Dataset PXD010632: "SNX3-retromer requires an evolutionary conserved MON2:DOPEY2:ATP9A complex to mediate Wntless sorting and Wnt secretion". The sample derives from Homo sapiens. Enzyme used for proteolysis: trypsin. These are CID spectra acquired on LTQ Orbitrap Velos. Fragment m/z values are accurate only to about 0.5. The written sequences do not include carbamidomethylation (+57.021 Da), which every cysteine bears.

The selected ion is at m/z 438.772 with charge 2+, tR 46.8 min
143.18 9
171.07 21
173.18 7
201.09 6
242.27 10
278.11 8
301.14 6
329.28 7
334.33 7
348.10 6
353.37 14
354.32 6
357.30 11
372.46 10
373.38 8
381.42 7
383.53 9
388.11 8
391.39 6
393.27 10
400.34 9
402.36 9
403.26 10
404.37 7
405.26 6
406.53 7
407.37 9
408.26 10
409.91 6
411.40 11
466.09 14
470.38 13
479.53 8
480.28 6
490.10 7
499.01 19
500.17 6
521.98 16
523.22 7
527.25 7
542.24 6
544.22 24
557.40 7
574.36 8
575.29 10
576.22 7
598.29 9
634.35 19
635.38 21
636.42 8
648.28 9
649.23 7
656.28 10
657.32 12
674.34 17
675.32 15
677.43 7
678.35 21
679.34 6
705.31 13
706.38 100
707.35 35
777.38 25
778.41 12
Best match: VAALEIEK(+4.03) (very high, 99%)
Mods: a SILAC label on K8 | Chemical formula: C39H65[2H]4N9O13 | Calculated monoisotopic mass: 875.5266 Da | Intensity explained: 30% | Backbone bonds with an ion: 4 of 7 | Protein match: Protein VAC14 homolog (VAC14, Q08AM6) | Measured neutral mass: 875.529 Da | Residues whose order the peaks leave open: L4-E5, I6-K8
Annotation: y3 393.27, y5 635.38, y6 706.38, y7 777.38, b2 171.07, y5 iso1 636.42, y6 iso1 707.35, y7 iso1 778.41